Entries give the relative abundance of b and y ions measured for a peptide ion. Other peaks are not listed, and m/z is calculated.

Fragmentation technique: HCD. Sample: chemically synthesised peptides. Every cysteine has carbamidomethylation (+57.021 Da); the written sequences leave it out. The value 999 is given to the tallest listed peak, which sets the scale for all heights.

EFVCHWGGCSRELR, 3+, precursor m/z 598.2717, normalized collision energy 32
    175.119,123 (y1)
    277.118,321 (b2)
    288.203,277 (y2)
    330.693,15 (y5++)
    376.187,54 (b3)
    410.708,8 (y6++)
    417.246,21 (y3)
    439.219,42 (y7++)
    467.730,478 (y8++)
    536.217,8 (b4)
    560.769,805 (y9++)
    629.299,744 (y10++)
    673.276,20 (b5)
    688.785,18 (b11++)
    709.314,999 (y11++)
    753.306,16 (b12++)
    758.848,555 (y12++)
    809.848,7 (b13++)
    832.383,53 (y13++)
    859.356,10 (b6)
    877.431,7 (y7)
    934.452,24 (y8)
    1120.532,9 (y9)

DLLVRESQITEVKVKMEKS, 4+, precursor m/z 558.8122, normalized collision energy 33
    106.050,278 (y1)
    229.118,616 (b2)
    234.145,208 (y2)
    241.135,34 (y6+++)
    342.202,113 (b3)
    363.187,29 (y3)
    425.247,47 (y7++)
    441.271,27 (b4)
    474.781,137 (y8++)
    494.228,46 (y4)
    539.302,66 (y9++)
    589.826,276 (y10++)
    597.993,121 (y15+++)
    622.323,103 (y5)
    631.015,476 (y16+++)
    646.368,135 (y11++)
    668.710,999 (y17+++)
    721.391,155 (y6)
    813.446,79 (b7)
    849.486,102 (y7)
    941.505,77 (b8)
    948.555,80 (y8)
    1155.637,46 (b10)

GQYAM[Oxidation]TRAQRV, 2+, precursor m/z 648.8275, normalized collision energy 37
    186.087,999 (b2)
    315.196,171 (y5++)
    349.151,356 (b3)
    365.720,106 (y6++)
    420.188,82 (b4)
    473.283,118 (y4)
    474.756,62 (y8++)
    590.288,82 (b10++)

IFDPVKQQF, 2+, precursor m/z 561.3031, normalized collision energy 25
    166.086,667 (y1)
    261.160,443 (b2)
    294.145,59 (y2)
    373.713,209 (y6++)
    376.187,486 (b3)
    431.227,132 (y7++)
    504.761,63 (y8++)
    550.298,163 (y4)
    746.420,999 (y6)
    861.446,935 (y7)
    956.520,163 (b8)
    1008.515,189 (y8)

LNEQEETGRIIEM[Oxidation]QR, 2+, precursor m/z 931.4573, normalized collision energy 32
    175.119,855 (y1)
    228.134,513 (b2)
    303.178,191 (y2)
    357.177,355 (b3)
    450.213,719 (y3)
    485.235,97 (b4)
    509.777,110 (y8++)
    560.301,768 (y9++)
    579.255,300 (y4)
    614.278,179 (b5)
    624.822,664 (y10++)
    692.340,223 (y5)
    743.321,169 (b6)
    753.372,999 (y12++)
    805.424,293 (y6)
    817.894,99 (y13++)
    844.368,62 (b7)
    1057.491,324 (b9)
    1170.575,203 (b10)
    1283.659,430 (b11)
    1412.702,875 (b12)